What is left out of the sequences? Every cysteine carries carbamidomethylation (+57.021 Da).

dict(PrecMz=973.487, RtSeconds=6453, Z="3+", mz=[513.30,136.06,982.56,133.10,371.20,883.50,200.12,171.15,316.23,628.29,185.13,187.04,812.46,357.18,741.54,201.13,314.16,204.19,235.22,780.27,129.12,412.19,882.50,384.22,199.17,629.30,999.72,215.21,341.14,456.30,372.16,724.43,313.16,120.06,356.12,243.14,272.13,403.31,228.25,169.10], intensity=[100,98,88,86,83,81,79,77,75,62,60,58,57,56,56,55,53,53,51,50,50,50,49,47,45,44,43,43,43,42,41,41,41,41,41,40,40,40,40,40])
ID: M[Oxidation]SVAQTAHSQFEQAYQLVAAIN[Deamidated]GPLAR
Reliability: probable, 90%
Theoretical neutral mass: 2917.4392 Da
Matched intensity: 30%
Bonds covered: 8 of 26
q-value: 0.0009
Order taken from the database: M1-S2, V3-L17, P24-R27
Peak identities: y4 456.30 | y5 513.30 | y6 628.29 | y7 741.54 | y8 812.46 | y9 883.50 | y10 982.56 | b2 235.22 | F immonium 120.06 | Y immonium 136.06

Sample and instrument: Conditions of this sample: organism: Salmonella enterica serovar Typhimurium; material: cells; medium: M9CA medium with glucose. The peptides result from digestion with trypsin. Recorded on Orbitrap Fusion Lumos. Fragment tolerance: 0.5 m/z.